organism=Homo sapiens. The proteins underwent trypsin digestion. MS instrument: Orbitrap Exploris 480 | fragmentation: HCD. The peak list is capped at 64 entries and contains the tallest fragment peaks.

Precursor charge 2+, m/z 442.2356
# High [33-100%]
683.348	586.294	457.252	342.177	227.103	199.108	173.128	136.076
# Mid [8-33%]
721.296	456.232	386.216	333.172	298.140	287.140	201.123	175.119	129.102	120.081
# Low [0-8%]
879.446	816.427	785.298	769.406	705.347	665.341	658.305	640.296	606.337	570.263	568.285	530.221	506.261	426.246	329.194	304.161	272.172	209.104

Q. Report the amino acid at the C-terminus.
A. Arginine, i.e. R.

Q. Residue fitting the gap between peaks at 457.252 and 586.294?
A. Peak-to-peak difference 129.042; matches glutamate (E), residue mass 129.043.

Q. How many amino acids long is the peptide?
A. A total of 9 residues.

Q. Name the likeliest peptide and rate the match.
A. SLPEAGPGR
Confidence: firm, 99%

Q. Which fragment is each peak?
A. 175.119 [y1 +R], 329.194 [y3 +PG], 386.216 [y4 +G], 457.252 [y5 +A], 586.294 [y6 +E], 683.348 [y7 +P], 342.177 [y7++], 201.123 [b2 +SL], 568.285 [y6-H2O], 665.341 [y7-H2O], 333.172 [y7-H2O++], 173.128 [a2], 199.108 [internal-PE-CO], 227.103 [internal-PE], 298.140 [internal-PEA]

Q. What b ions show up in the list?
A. b2.

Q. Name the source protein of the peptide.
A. Pro-adrenomedullin (ADM, P35318), residues 153 to 161.

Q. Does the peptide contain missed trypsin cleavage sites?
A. None present.

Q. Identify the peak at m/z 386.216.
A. The signal at m/z 386.216 is annotated y4: the last 4 residues (GPGR), charge 1+.